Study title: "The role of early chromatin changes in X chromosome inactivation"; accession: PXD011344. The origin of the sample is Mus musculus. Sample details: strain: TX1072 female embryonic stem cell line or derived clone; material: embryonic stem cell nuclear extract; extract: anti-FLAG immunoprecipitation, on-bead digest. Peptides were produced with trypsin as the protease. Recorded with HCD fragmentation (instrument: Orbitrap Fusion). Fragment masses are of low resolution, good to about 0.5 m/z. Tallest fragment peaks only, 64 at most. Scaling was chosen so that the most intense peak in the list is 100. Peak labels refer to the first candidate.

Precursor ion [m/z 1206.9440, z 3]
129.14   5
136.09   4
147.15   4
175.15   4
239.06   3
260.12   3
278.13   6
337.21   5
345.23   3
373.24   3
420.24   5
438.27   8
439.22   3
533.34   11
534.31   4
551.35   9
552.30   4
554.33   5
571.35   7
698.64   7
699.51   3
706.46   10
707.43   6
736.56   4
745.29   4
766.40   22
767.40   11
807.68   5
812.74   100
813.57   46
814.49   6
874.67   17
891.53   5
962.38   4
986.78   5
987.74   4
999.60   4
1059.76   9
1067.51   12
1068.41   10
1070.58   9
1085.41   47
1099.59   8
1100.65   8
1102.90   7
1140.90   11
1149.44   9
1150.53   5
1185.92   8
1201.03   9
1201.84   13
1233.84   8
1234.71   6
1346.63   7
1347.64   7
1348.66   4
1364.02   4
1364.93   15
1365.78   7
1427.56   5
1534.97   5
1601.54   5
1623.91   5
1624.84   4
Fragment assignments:
766.40	y6
1067.51	b31+++
767.40	y6 iso1
533.34	b5-H2O
551.35	b5
1059.76	b10
1201.03	precursor-H2O+++
1099.59	y9
438.27	b4
420.24	b4-H2O
891.53	b8
337.21	b3
175.15	y1
552.30	b5 iso1
136.09	imm(Y)
736.56	y12++
439.22	b4 iso1
What it could be:
  AQHTLPQDPAIVQSSLGSASASPFQPHVPYSPFR at M+1 (confidence 0.80)
Measured neutral mass: 3617.810 Da (M+1 peak)